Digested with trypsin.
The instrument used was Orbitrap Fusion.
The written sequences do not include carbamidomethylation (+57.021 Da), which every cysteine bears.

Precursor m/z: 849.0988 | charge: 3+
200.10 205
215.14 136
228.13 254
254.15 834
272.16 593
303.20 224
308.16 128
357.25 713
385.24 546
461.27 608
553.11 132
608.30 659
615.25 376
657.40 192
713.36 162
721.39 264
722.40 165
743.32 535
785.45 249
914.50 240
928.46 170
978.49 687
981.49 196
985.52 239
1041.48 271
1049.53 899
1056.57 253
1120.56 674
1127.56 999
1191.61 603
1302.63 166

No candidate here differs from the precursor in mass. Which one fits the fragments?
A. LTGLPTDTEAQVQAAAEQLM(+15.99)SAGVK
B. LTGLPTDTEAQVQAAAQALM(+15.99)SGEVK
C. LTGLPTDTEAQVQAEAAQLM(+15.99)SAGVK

LTGLPTDTEAQVQAAAEQLM(+15.99)SAGVK, choice A. Series b and y, matched ions: 13 for A, 9 for B and 11 for C.

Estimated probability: 0.99
Fragment assignments: int AQ (200.10) | b2 (215.14) | int QV (228.13) | b3-H2O (254.15) | b3 (272.16) | y3 (303.20) | a4 (357.25) | b4 (385.24) | y5 (461.27) | y6 (608.30) | y7-CH4SO (657.40) | y7 (721.39) | y8-CH4SO (785.45) | y9-CH4SO (914.50) | b9 (928.46) | y9 (978.49) | b10-H2O (981.49) | y10-CH4SO (985.52) | y10 (1049.53) | y11-CH4SO (1056.57) | y11 (1120.56) | b11 (1127.56) | y12 (1191.61) | y13-NH3 (1302.63)